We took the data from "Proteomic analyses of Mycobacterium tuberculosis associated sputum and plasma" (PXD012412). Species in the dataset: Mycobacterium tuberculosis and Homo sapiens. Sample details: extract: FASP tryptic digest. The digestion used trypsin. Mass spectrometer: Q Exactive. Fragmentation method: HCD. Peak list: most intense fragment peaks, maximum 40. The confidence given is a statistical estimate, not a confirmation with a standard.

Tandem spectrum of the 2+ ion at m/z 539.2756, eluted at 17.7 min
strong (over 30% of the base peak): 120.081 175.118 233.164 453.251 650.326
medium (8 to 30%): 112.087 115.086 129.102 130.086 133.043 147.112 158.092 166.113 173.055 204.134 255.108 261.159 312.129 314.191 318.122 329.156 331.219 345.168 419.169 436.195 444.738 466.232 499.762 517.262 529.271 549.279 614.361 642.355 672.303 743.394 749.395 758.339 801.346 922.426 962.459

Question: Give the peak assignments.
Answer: 175.118 y1 +R, 436.195 y3 +TC[+57.0215], 549.279 y4 +I, 650.326 y5 +T, 749.395 y6 +V, 453.251 y7++ +R, 173.055 b2 +GD, 329.156 b3 +R, 529.271 b5 +VT, 642.355 b6 +I, 158.092 y1-NH3, 318.122 y2-NH3, 419.169 y3-NH3, 444.738 y7-NH3++, 312.129 b3-NH3, 614.361 a6, 112.087 imm R-NH3, 133.043 imm C(cam)

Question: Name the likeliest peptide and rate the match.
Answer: GDRVTITC[+57.0215]R (prob. 0.99)

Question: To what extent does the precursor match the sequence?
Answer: The error is -2.8 ppm relative to the theoretical m/z of 539.2771.

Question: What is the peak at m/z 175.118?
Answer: m/z 175.118 is identified as y1, representing the last residue (R), charge 1+.

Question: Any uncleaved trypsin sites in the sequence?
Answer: missed=1; after R3.

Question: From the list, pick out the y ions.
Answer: y1, y3, y4, y5, y6 and y7.